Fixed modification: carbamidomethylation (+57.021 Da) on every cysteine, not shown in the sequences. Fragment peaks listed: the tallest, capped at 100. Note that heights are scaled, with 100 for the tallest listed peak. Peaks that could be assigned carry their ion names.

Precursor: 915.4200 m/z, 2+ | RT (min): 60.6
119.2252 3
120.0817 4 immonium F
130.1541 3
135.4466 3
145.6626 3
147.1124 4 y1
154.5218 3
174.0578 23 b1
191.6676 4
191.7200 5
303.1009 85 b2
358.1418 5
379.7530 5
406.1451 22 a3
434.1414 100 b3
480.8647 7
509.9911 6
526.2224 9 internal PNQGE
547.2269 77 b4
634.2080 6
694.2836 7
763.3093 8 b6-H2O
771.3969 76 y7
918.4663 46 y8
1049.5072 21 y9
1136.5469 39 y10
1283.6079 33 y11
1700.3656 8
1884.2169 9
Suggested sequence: (ac)-MEMLFSMFPNQGEVK, probability 99%
Mods: acetylation on the N-terminus | Elemental formula: C81H124N18O24S3 | Matched intensity: 88% | Backbone bonds with an ion: 9 of 14 | Source protein: RWD domain-containing protein 2A (RWDD2A, Q9UIY3) | Protein positions: 16-30 | Protein's organism: Homo sapiens | Observed mass: 1828.825 Da | Residues whose order the peaks leave open: P9-V14

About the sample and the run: Material from Homo sapiens was analysed. Fragmentation was done with HCD.